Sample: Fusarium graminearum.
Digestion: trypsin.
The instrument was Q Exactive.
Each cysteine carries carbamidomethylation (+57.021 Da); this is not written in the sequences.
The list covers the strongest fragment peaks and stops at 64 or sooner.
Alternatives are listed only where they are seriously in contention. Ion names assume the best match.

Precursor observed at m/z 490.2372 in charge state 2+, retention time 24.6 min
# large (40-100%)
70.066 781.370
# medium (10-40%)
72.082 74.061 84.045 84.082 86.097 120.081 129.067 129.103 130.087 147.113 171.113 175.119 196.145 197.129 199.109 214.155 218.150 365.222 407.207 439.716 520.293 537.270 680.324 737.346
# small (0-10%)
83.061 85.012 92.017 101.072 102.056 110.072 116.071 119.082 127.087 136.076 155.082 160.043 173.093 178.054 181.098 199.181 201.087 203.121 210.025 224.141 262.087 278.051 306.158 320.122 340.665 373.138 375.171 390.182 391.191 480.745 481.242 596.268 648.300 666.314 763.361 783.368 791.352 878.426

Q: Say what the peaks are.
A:
m/z 175.119: y1 +R
m/z 306.158: y2 +M
m/z 407.207: y3 +T
m/z 520.293: y4 +I
m/z 680.324: y5 +C
m/z 340.665: y5++
m/z 781.370: y6 +T
m/z 391.191: y6++
m/z 878.426: y7 +P
m/z 439.716: y7++
m/z 199.109: b2 +TP
m/z 390.182: y3-NH3
m/z 763.361: y6-H2O
m/z 181.098: b2-H2O
m/z 74.061: a1
m/z 171.113: a2
m/z 262.087: int. TC
m/z 375.171: int. TCI
m/z 70.066: P immonium
m/z 86.097: L/I immonium

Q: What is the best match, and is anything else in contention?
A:
1. TPTCITMR: 99%
Likely co-fragmented peptide: QIAEGDFAK/2 at m/z 489.75, with y1 147.113, y2 218.150, y3 365.222, y5 537.270, y6 666.314, y7 737.346